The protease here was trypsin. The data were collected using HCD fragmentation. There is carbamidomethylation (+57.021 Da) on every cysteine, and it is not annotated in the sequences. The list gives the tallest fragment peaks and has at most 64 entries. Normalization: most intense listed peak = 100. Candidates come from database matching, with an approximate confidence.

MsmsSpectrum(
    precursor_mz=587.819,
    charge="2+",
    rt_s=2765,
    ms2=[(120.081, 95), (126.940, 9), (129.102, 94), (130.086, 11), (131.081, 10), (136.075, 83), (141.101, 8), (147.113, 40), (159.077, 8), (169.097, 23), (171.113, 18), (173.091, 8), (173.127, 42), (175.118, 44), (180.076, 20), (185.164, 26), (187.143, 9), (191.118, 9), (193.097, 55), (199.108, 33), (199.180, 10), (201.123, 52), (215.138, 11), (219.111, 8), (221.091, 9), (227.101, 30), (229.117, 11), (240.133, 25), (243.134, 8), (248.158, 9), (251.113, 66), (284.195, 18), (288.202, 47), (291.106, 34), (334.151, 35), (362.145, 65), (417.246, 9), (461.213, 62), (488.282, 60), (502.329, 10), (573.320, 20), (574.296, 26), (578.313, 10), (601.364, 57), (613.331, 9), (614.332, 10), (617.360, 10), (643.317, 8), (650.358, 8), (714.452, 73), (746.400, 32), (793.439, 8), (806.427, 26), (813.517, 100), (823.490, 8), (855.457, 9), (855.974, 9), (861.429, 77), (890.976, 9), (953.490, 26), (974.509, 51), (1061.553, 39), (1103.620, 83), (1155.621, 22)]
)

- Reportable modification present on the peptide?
  No, none.

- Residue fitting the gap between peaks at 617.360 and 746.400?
  Gap 129.040: glutamate (E), residue mass 129.043.

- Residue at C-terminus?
  R = arginine.

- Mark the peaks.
  175.118 [y1], 288.202 [y2], 502.329 [y4], 617.360 [y5], 746.400 [y6], 861.429 [y7], 974.509 [y8], 1061.553 [y9], 201.123 [b2], 173.127 [a2]

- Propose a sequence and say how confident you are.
  * LSLDEDTLIR (prob. 99%)